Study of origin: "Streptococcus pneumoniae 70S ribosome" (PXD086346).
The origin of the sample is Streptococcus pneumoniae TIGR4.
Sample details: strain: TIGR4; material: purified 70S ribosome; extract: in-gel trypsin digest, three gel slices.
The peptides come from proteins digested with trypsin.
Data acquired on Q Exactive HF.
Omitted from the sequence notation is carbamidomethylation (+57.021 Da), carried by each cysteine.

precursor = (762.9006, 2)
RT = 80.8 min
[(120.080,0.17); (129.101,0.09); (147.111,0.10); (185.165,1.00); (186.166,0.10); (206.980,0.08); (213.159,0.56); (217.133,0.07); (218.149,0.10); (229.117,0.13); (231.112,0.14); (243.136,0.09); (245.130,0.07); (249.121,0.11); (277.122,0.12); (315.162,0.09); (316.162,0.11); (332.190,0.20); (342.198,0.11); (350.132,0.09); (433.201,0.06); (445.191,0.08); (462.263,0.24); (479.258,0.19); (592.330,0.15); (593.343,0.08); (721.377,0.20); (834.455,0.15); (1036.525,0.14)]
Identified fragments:
* 147.111 = y1
* 218.149 = y2
* 332.190 = y3
* 479.258 = y4
* 721.377 = y6
* 834.455 = y7
* 1036.525 = y9
* 213.159 = b2
* 342.198 = b3
* 129.101 = y1-H2O
* 315.162 = y3-NH3
* 185.165 = a2
* 229.117 = internal VE
* 350.132 = internal FSD
* 445.191 = internal SDIE
* 120.080 = immonium F
Sequences that fit:
1. LVEFSDIELFNAK (prob. 0.99)
Calculated mass: 1523.7872 Da | Mass error: -0.3 ppm | Explained intensity: 71% | Backbone bonds with an ion: 9 of 12 | Protein match: Transcriptional regulator, GntR family (SP_0058, A0A0H2UMU7) | Residues: 76-88 | Taxon: Streptococcus pneumoniae | Precursor neutral mass: 1523.787 Da | Stretches of unproven order: L1-V2, S5-D6, E8-L9